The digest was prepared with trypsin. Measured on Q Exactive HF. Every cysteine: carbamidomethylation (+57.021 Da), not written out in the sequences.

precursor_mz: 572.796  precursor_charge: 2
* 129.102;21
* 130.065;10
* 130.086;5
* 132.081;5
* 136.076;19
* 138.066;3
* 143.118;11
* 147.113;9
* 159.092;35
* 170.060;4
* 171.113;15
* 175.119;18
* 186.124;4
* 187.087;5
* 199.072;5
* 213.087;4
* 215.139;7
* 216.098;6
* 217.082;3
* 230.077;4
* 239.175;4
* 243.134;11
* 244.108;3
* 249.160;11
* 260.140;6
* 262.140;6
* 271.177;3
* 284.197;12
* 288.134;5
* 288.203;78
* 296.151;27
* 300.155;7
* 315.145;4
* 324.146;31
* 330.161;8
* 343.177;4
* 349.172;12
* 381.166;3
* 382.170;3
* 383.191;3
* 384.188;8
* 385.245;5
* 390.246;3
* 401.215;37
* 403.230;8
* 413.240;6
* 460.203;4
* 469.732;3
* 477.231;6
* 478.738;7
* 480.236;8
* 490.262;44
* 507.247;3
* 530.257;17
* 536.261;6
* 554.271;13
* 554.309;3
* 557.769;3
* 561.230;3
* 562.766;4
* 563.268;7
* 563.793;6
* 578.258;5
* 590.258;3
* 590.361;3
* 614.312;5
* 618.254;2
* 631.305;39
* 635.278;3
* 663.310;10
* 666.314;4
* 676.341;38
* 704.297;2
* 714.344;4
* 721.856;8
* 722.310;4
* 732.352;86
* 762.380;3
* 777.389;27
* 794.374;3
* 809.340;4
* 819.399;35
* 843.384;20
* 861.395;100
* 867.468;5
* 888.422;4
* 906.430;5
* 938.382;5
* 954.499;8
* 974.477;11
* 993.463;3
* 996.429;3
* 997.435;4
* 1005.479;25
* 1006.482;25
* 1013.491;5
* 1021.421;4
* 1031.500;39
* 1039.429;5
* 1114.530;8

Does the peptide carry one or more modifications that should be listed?
Negative.

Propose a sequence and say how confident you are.
LGIETTEPER
Match probability: 99%

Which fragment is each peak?
  143.12 a2
  171.11 b2
  175.12 y1
  284.20 b3
  300.16 int(GIE)
  384.19 y3-NH3
  385.25 a4
  401.22 y3
  413.24 b4
  478.74 y8-H2O 2+
  507.25 y9-H2O 2+
  530.26 y4
  563.79 precursor-H2O 2+
  631.31 y5
  714.34 y6-H2O
  732.35 y6
  843.38 y7-H2O
  861.40 y7
  974.48 y8
  1013.49 y9-H2O
  1031.50 y9
Probable second peptide in the scan: HWGVWQSDK (2+), giving y1 147.11, y2 262.14, b2 324.15, y3 349.17, b3 381.17, y4 477.23, b4 480.24, y5 663.31, b5 666.31, y6 762.38, b6 794.37, y7 819.40, b8 996.43, y8 1005.48